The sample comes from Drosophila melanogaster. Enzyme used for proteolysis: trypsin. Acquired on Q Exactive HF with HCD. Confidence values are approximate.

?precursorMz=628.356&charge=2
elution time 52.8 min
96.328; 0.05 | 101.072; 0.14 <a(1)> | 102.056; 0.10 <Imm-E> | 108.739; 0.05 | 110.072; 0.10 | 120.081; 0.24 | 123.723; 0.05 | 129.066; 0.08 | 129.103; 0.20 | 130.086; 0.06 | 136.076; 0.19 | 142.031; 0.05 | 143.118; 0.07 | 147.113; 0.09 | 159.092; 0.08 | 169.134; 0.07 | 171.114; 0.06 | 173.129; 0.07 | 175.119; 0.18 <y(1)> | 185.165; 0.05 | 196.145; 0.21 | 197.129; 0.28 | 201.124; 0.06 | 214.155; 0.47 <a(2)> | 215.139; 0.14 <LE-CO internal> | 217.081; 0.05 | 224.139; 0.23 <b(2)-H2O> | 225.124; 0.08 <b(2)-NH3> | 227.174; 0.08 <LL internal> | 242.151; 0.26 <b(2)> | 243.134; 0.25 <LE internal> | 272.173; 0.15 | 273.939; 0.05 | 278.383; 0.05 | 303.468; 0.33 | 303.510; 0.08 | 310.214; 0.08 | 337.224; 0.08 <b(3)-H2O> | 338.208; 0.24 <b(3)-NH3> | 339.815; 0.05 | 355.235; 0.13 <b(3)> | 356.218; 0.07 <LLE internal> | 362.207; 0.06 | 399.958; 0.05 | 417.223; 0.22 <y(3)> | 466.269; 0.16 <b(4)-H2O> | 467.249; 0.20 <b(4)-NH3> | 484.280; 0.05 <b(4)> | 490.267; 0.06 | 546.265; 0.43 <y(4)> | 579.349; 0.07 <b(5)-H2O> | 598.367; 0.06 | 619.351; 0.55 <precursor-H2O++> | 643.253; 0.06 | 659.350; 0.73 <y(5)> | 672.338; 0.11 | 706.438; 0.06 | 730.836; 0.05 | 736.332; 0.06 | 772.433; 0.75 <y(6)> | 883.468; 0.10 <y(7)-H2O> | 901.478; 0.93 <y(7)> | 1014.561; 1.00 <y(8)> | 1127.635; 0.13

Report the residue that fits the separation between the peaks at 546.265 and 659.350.
The difference is 113.085, which corresponds to leucine or isoleucine (L/I), residue mass 113.084.

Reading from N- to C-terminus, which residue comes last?
R (arginine).

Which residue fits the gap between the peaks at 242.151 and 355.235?
The residue mass of leucine or isoleucine (L/I) is 113.084, which matches the gap of 113.084.

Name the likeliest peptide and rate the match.
1) QLLELLENQR	0.99

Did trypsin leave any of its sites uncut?
Missed sites: 0.